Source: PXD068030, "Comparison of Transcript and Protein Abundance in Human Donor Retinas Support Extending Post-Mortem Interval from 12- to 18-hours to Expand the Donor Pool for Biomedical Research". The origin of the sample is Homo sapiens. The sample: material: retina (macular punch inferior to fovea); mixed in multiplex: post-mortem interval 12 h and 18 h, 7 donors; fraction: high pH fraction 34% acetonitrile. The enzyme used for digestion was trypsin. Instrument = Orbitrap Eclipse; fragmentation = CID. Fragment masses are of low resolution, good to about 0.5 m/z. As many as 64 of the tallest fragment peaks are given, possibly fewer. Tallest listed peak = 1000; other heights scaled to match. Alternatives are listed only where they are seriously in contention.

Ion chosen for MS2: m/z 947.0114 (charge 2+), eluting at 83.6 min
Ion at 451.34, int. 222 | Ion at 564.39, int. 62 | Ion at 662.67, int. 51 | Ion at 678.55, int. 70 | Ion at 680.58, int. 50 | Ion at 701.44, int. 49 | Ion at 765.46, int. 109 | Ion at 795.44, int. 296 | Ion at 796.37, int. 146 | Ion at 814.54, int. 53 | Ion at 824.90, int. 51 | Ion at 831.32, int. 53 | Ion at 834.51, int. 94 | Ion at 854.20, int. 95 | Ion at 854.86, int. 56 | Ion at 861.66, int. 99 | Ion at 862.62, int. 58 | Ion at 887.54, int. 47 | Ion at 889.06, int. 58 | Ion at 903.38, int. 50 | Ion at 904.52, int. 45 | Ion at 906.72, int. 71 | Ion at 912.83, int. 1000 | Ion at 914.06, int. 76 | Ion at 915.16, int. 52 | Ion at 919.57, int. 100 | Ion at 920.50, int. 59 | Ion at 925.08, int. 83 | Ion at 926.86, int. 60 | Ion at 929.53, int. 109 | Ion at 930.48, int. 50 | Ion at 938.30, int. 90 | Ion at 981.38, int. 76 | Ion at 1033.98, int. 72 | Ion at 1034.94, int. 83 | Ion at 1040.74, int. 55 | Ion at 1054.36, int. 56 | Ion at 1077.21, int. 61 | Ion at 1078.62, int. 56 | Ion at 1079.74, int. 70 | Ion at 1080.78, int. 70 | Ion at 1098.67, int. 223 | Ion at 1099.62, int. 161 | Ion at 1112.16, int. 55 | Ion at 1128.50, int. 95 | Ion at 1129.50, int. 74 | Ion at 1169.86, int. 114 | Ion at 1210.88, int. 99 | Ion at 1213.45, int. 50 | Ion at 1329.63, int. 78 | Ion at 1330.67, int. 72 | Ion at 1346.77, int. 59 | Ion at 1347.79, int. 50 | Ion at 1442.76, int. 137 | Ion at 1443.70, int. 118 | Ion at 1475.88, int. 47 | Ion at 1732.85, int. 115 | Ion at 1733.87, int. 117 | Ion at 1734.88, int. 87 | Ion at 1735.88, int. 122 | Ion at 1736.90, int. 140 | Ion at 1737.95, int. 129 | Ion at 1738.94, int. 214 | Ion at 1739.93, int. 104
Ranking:
  [+304.2071]-NFNDWFSNIK[+304.2071] (confidence 0.99)
Mods: a TMTpro tag on the N-terminus and a TMTpro tag on K10 | Matched intensity: 46% | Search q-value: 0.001 | From protein: Nesprin-2 (SYNE2, Q8WXH0) | Residues: 1846-1855 | Observed mass: 1892.008 Da
Labelled peaks: 451.34 y1 +K[+304.2071]; 564.39 y2 +I; 678.55 y3 +N; 765.46 y4 +S; 912.83 y5 +F; 1098.67 y6 +W; 795.44 b4; 981.38 b5 +W; 1128.50 b6 +F; 1329.63 b8 +SN; 1442.76 b9 +I; 938.30 precursor-H2O++; 796.37 b4 iso1; 1099.62 y6 iso1; 1129.50 b6 iso1; 1330.67 b8 iso1; 1443.70 b9 iso1